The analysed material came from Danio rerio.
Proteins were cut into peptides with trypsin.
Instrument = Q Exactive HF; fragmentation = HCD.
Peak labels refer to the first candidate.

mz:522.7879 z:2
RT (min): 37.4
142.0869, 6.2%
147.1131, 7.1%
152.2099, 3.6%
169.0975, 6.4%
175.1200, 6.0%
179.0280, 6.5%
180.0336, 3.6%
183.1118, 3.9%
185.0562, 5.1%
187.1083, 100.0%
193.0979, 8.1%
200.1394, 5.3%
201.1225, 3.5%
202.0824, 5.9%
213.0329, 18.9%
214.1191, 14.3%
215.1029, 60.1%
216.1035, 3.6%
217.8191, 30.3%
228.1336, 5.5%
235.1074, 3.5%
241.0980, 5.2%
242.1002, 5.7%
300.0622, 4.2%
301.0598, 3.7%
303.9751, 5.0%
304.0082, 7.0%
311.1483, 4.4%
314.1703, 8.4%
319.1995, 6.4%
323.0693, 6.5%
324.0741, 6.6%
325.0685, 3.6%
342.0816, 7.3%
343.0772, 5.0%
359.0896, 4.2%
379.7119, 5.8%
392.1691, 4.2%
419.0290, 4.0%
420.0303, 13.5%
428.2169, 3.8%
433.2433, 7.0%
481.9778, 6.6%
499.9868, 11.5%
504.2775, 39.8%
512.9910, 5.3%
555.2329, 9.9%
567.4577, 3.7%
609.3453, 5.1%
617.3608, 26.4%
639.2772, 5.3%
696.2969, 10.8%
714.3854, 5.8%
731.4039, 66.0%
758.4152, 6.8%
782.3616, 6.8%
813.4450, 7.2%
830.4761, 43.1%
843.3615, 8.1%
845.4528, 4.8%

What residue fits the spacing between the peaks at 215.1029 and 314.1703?
The interval measures 99.0674 and matches valine (V), residue mass 99.0684.

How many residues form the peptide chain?
10 residues.

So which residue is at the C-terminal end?
Lysine (K).

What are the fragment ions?
187.1083 a2+; 731.4039 y7+; 215.1029 b2+; 830.4761 y8+; 504.2775 y5+; 617.3608 y6+; 214.1191 int(VN); 314.1703 b3+; 813.4450 y8-NH3+; 147.1131 y1+; 433.2433 y4+; 319.1995 y3+; 714.3854 y7-NH3+; 228.1336 int(NI); 200.1394 y2-H2O+; 428.2169 b4+; 201.1225 y2-NH3+

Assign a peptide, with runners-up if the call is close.
DVVNIANTAK
Confidence: 99%
Other possibilities: nothing close

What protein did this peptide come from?
Ubiquinone biosynthesis protein (coq9, A5PLI6), residues 292 to 301.

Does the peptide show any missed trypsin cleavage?
No, none.

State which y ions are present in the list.
y1, y3, y4, y5, y6, y7 and y8.